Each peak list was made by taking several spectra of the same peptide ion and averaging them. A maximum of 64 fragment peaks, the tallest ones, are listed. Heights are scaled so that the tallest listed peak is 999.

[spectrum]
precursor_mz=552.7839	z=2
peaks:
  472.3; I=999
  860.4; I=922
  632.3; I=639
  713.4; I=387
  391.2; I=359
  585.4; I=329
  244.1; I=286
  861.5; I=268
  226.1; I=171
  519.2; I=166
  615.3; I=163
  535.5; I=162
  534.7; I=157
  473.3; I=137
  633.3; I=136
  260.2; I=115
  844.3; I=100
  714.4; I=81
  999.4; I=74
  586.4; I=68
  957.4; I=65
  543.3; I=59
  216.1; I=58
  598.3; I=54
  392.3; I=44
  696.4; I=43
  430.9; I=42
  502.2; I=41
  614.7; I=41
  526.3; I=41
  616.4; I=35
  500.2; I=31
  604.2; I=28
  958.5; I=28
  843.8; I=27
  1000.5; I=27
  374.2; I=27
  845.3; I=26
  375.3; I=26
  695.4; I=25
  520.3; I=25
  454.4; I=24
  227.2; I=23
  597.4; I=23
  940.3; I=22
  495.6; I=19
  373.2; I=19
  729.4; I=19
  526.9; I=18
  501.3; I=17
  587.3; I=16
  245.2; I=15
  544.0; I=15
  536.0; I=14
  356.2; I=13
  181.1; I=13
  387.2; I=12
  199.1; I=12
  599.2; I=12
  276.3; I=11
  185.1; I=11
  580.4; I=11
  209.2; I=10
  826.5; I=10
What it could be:
1) MLEVLQDEK [99%]
Modified residues: none | Molecular formula: C47H81N11O17S | Intensity explained: 52% | Protein: Centrosomal protein of 63 kDa (CEP63, P0CB05) | Residues: 263-271 | Stretches of unproven order: M1-L2, E3-V4, D7-E8
Fragment matches:
391.2: y3
519.2: y4
260.2: y4(2+)
632.3: y5
860.4: y7
430.9: y7(2+)
473.3: b4
958.5: b8
502.2: y4-NH3
615.3: y5-NH3
713.4: y6-H2O
696.4: b6-H2O
392.3: y3 iso1
520.3: y4 iso1
616.4: y5-NH3 iso1
633.3: y5 iso1
861.5: y7 iso1

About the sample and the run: The sample analysed here came from Gallus gallus. Fragmentation used: CID. Fragments were measured at unit resolution, so match them within 0.5 m/z.